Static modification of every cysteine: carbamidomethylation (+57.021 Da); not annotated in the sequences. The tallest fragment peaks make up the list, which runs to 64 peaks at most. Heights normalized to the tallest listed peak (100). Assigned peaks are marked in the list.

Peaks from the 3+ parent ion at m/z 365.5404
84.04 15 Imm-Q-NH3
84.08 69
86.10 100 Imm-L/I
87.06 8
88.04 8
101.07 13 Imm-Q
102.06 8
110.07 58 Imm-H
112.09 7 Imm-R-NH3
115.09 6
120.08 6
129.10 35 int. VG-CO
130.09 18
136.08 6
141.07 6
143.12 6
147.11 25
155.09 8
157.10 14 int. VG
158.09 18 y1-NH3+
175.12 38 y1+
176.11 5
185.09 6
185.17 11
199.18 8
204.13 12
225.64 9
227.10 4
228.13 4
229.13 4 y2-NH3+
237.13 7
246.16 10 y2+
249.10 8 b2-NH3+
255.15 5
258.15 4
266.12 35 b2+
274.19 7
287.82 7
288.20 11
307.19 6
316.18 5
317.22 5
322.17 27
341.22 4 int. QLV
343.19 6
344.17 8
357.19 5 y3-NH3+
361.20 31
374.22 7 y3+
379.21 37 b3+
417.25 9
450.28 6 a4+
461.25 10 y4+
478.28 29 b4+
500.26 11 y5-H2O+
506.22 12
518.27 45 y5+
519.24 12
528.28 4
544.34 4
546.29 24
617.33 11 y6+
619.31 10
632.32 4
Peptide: HQLVVGSQAR
Estimated probability: 99%
Molecular formula: C46H79N17O14; Monoisotopic mass: 1093.5992 Da

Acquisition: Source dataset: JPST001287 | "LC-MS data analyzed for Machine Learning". The sample derives from Mus musculus. Sample details: strain: C57BL/6; material: liver; health: healthy adult male; extract: tryptic and Lys-C peptides. Proteins were proteolysed with trypsin. Acquisition was done on Q Exactive.